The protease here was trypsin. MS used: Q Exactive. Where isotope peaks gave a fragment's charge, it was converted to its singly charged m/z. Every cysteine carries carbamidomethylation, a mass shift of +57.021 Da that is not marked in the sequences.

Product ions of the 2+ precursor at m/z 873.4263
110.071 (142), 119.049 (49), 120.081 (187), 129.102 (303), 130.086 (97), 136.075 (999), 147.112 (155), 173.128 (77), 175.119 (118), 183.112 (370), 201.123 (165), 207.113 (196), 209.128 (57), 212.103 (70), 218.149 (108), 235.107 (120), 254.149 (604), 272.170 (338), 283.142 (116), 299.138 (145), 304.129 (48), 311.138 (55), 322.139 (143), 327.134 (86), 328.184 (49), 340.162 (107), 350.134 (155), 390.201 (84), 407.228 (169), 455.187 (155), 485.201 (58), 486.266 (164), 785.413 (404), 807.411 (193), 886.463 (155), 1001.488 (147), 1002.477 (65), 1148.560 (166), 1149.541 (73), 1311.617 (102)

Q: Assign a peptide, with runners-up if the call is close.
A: LSAYYFDTPNQDLAK
Estimated probability: 0.99
Competing matches: -

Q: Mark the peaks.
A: 120.081 -> imm(F), 129.102 -> y1-H2O, 130.086 -> y1-NH3, 136.075 -> imm(Y), 147.112 -> y1, 173.128 -> a2, 183.112 -> b2-H2O, 201.123 -> b2, 207.113 -> internal-AY-CO, 212.103 -> internal-PN, 218.149 -> y2, 235.107 -> internal-AY, 254.149 -> b3-H2O, 283.142 -> internal-YF-CO, 299.138 -> internal-YY-CO, 304.129 -> internal-SAY-H2O, 311.138 -> internal-YF, 322.139 -> internal-SAY, 327.134 -> internal-YY, 340.162 -> internal-PNQ, 455.187 -> internal-PNQD, 485.201 -> internal-SAYY, 785.413 -> y7, 886.463 -> y8, 1001.488 -> y9, 1148.560 -> y10, 1311.617 -> y11

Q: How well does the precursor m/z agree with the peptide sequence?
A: With a calculated m/z of 873.4227, the error comes to +4.1 ppm.

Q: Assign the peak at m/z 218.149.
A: Assignment for m/z 218.149: y2, i.e. the last 2 residues (AK), charge 1+.

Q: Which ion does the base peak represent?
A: That's imm(Y) at m/z 136.075, in other words the immonium ion of tyrosine.

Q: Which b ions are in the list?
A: b2.